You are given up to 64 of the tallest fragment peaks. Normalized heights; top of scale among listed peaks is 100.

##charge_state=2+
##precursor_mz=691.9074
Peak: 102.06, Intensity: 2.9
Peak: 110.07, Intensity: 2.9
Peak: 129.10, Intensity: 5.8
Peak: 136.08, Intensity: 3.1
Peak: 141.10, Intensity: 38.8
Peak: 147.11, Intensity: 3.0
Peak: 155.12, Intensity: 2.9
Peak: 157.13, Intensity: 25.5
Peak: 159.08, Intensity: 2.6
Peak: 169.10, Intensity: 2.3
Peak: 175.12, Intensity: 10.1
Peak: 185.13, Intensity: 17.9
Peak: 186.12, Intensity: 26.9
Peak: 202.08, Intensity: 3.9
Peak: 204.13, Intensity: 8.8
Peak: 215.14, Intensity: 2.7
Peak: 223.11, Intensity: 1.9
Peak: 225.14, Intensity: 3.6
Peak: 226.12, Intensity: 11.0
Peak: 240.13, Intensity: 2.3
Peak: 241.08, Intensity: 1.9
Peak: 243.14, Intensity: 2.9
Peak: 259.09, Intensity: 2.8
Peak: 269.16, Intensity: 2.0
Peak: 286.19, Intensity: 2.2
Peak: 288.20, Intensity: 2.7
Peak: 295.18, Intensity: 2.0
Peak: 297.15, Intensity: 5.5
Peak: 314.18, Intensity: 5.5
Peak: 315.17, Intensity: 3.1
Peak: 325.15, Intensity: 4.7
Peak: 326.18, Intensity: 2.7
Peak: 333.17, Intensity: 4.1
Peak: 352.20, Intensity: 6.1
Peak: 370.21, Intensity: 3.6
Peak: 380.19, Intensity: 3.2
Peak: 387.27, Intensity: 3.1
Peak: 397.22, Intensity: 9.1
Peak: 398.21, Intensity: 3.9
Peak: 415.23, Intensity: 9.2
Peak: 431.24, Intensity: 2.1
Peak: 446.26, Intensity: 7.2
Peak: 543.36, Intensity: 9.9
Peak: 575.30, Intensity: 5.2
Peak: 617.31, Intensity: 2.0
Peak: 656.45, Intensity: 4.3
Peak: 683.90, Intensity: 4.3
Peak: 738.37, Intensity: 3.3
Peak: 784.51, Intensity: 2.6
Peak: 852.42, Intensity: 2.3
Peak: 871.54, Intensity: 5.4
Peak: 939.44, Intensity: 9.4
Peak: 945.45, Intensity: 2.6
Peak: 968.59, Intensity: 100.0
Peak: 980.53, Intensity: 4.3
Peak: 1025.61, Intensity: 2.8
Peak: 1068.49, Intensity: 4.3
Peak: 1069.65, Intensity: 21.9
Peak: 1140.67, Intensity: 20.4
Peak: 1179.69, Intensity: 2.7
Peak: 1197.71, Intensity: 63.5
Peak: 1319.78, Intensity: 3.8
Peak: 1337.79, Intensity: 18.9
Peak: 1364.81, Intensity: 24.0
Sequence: [+57.0215]-KGATPSQIGVVLR
Estimated confidence: 0.85
Competing matches: K[+57.0215]GATPSQIGVVLR, probability 0.05
Chemical formula: C60H107N19O18; Precursor mass error: -2.8 ppm; Cleavages seen: 11 of 12; Organism: Verticillium dahliae; Precursor neutral mass: 1381.800 Da; Order not shown by the fragments: G9-V10
Fragment assignments (best match):
- 175.12: y1
- 186.12: b1
- 225.14: b2-H2O
- 226.12: b2-NH3
- 286.19: a3
- 288.20: y2
- 297.15: b3-NH3
- 314.18: b3
- 387.27: y3
- 397.22: b4-H2O
- 398.21: b4-NH3
- 415.23: b4
- 543.36: y5
- 656.45: y6
- 784.51: y7
- 871.54: y8
- 968.59: y9
- 1069.65: y10
- 1140.67: y11
- 1179.69: y12-H2O
- 1197.71: y12

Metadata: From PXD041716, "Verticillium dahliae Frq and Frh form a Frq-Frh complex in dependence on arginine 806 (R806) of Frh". This sample is of Verticillium dahliae JR2 origin. Sample conditions: strain: JR2; material: mycelium; medium: simulated xylem medium; time: 2 days; extract: GFP pull-down eluate. Enzyme: trypsin. Data acquired on Q Exactive HF. Multiply charged fragments may be listed at their singly charged m/z, since the data were charge-deconvoluted.